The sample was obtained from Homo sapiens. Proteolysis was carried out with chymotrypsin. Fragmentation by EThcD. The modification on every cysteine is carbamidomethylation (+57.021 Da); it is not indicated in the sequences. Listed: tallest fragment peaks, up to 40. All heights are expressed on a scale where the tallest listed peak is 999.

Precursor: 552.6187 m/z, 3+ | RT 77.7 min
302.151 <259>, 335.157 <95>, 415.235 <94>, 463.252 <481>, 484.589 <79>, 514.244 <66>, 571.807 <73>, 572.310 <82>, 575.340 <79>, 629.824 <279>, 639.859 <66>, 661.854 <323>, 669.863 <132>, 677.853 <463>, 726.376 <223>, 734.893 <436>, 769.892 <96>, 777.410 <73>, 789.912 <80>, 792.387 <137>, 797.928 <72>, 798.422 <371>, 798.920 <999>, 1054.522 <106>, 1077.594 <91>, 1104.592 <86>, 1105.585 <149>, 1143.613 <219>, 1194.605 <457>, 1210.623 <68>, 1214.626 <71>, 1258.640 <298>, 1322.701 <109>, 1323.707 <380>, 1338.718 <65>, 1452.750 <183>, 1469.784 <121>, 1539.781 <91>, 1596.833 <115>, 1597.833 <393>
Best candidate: TSEKRAPDLQDLPW - secure, 99%
PTMs: none
Chemical formula: C73H114N20O24
Bonds covered: 8 of 13
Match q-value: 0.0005
Source protein: Vitamin K-dependent protein Z (PROZ, P22891)
Position in protein: 177-190
Fragment ions: 302.15 y2, 335.16 c3, 415.24 y3, 463.25 c4, 514.24 z4, 572.31 c10++, 629.82 c11++, 661.85 z11++, 669.86 y11++, 677.85 b12++, 726.38 b13++, 734.89 c13++, 769.89 z13++, 1054.52 y9, 1143.61 c10, 1194.61 z10, 1210.62 y10, 1258.64 c11, 1322.70 z11, 1323.71 z11+H, 1338.72 y11, 1452.75 z12+H, 1539.78 z13+H